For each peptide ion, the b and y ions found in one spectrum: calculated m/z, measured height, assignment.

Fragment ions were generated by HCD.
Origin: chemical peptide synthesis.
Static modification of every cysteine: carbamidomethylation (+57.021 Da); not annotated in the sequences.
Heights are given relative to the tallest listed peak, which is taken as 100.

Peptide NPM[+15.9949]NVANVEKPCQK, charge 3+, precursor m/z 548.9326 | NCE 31
147.113 26 y(1)
212.103 12 b(2)
266.631 5 y(4)²⁺
275.171 7 y(2)
330.679 14 y(5)²⁺
359.138 7 b(3)
395.200 5 y(6)²⁺
435.202 7 y(3)
444.734 12 y(7)²⁺
501.755 17 y(8)²⁺
532.255 100 y(4)
537.274 83 y(9)²⁺
572.250 12 b(5)
586.808 17 y(10)²⁺
643.287 24 b(6)
643.830 64 y(11)²⁺
660.350 29 y(5)
717.347 29 y(12)²⁺
757.330 10 b(7)
765.874 10 y(13)²⁺
789.392 36 y(6)
856.398 10 b(8)
888.461 12 y(7)
985.441 5 b(9)
1002.504 12 y(8)
1073.541 10 y(9)

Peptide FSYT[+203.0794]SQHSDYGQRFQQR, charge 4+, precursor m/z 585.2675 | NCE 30
175.119 8 y(1)
235.108 26 b(2)
460.246 2 y(7)²⁺
474.560 2 y(11)³⁺
541.778 100 y(8)²⁺
546.257 9 y(13)³⁺
578.305 5 y(4)
599.292 7 y(9)²⁺
642.808 39 y(10)²⁺
711.337 74 y(11)²⁺
775.366 35 y(12)²⁺
818.882 94 y(13)²⁺
1054.448 8 b(7)
1082.549 7 y(8)

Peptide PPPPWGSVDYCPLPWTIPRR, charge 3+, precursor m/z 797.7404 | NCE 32
175.119 16 y(1)
195.113 32 b(2)
428.273 9 y(3)
463.272 36 y(7)²⁺
541.357 2 y(4)
568.340 14 y(9)²⁺
642.405 7 y(5)
648.356 5 y(10)²⁺
729.887 68 y(11)²⁺
787.401 9 y(12)²⁺
818.420 2 b(8)
828.484 5 y(6)
836.935 5 y(13)²⁺
880.451 7 y(14)²⁺
908.962 36 y(15)²⁺
925.537 41 y(7)
933.446 18 b(9)
1002.001 23 y(16)²⁺
1050.528 61 y(17)²⁺
1096.510 7 b(10)
1099.054 100 y(18)²⁺
1135.673 5 y(9)
1147.581 14 y(19)²⁺
1256.541 7 b(11)
1458.767 5 y(11)

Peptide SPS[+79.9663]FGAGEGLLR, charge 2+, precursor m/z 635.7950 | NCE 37
175.119 21 y(1)
185.092 11 b(2)
288.203 5 y(2)
352.090 4 b(3)
401.287 1 y(3)
458.309 21 y(4)
644.373 30 y(6)
715.410 28 y(7)
772.431 100 y(8)
919.500 68 y(9)

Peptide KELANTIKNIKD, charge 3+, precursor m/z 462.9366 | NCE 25
134.045 27 y(1)
262.140 20 y(2)
309.184 7 y(5)²⁺
329.182 7 b(6)²⁺
442.266 7 b(4)
489.267 20 y(4)
506.793 20 b(9)²⁺
508.790 13 y(9)²⁺
556.309 13 b(5)
563.335 47 b(10)²⁺
565.332 60 y(10)²⁺
617.362 33 y(5)
627.382 20 b(11)²⁺
629.854 100 y(11)²⁺
657.357 27 b(6)
770.441 7 b(7)

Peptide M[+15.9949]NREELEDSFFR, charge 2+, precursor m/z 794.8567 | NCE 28
175.119 25 y(1)
556.288 100 y(4)
671.315 12 y(5)
913.441 12 y(7)
1033.426 50 b(8)

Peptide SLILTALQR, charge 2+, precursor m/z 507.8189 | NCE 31
175.119 7 y(1)
201.123 57 b(2)
303.178 4 y(2)
314.207 28 b(3)
416.262 9 y(3)
427.292 2 b(4)
487.299 23 y(4)
588.346 86 y(5)
701.430 100 y(6)
814.515 52 y(7)

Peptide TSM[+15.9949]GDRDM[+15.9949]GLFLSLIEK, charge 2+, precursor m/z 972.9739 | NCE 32
147.113 66 y(1)
189.087 5 b(2)
276.155 100 y(2)
389.239 75 y(3)
492.181 5 b(9)²⁺
502.324 27 y(4)
548.724 30 b(10)²⁺
589.356 52 y(5)
622.258 48 b(11)²⁺
664.272 5 b(6)
678.800 22 b(12)²⁺
702.440 17 y(6)
719.392 13 y(12)²⁺
722.316 33 b(13)²⁺
778.858 6 b(14)²⁺
779.299 14 b(7)
805.416 5 y(14)²⁺
849.508 16 y(7)
983.356 5 b(9)
1019.614 6 y(9)
1096.440 44 b(10)
1243.508 26 b(11)
1356.592 19 b(12)
1443.624 15 b(13)
1556.708 22 b(14)
1669.792 11 b(15)
1798.835 7 b(16)